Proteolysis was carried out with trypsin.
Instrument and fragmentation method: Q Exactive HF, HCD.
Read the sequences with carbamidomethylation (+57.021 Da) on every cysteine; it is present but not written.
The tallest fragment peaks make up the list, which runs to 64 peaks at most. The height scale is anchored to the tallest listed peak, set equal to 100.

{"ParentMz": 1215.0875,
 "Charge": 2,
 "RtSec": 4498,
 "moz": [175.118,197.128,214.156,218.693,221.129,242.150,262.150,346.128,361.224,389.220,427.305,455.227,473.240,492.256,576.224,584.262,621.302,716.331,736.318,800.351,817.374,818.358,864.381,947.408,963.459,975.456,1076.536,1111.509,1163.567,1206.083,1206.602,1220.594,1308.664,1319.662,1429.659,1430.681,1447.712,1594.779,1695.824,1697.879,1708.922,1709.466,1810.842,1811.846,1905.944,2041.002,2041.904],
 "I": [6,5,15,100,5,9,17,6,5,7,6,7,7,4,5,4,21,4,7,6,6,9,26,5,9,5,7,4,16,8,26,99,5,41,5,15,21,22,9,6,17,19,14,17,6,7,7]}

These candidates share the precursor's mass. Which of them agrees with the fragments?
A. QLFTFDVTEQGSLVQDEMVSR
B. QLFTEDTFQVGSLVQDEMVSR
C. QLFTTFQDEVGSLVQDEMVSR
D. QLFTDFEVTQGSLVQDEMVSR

B; QLFTEDTFQVGSLVQDEMVSR. b and y ions that find a matching peak: 13 for A, 18 for B, 14 for C and 13 for D.

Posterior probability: 99%
Interpreted peaks:
- y1, 175.118
- a2, 214.156
- b2, 242.150
- y2, 262.150
- y3, 361.224
- b3, 389.220
- b4-NH3, 473.240
- y4, 492.256
- y5, 621.302
- b6-H2O, 716.331
- y6, 736.318
- b7-H2O, 817.374
- b7-NH3, 818.358
- y7, 864.381
- y8, 963.459
- y9, 1076.536
- y10, 1163.567
- parent-H2O²⁺, 1206.083
- y11, 1220.594
- y12, 1319.662
- y13-NH3, 1430.681
- y13, 1447.712
- y14, 1594.779
- y15, 1695.824
- y16, 1810.842
- y16 iso1, 1811.846